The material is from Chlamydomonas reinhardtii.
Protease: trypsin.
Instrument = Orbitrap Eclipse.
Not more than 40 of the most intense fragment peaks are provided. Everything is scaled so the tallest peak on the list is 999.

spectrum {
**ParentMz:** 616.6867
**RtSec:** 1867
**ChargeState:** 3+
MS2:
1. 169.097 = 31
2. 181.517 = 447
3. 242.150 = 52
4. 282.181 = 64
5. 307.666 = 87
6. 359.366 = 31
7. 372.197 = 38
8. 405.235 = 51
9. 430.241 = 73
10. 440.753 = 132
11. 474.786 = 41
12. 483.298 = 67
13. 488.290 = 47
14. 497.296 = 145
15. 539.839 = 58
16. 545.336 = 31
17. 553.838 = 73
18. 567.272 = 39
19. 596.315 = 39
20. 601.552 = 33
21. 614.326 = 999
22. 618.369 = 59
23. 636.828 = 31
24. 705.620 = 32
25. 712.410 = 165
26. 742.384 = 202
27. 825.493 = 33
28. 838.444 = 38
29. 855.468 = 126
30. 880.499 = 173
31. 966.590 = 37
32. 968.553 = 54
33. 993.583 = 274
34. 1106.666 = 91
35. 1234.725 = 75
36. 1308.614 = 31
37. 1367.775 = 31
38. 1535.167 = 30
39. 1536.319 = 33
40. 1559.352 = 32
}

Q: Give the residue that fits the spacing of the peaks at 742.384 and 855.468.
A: The observed gap, 113.084, agrees with the residue mass of leucine or isoleucine (L/I), 113.084.

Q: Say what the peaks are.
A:
430.241	y4
614.326	y6
307.666	y6^2+
742.384	y7
855.468	y8
968.553	y9
483.298	b4
712.410	b6
405.235	b7^2+
880.499	b8
440.753	b8^2+
993.583	b9
497.296	b9^2+
1106.666	b10
553.838	b10^2+
1234.725	b11
596.315	y6-H2O
838.444	y8-NH3
488.290	b9-H2O^2+
169.097	internal PA
242.150	internal LQ
282.181	internal PAL

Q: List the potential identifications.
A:
1. VNRLTQPALLQPSPGTR	99%

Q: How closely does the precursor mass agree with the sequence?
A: Since the calculated m/z is 616.6865, the error works out to +0.3 ppm.

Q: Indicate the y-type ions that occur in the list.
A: y4, y6, y7, y8 and y9.

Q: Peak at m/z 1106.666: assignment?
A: m/z 1106.666 is labelled b10, which refers to the first 10 residues (VNRLTQPALL), charge 1+.

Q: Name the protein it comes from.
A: Uncharacterized protein (CHLRE_06g278167v5, A0A2K3DP09), residues 180 to 196.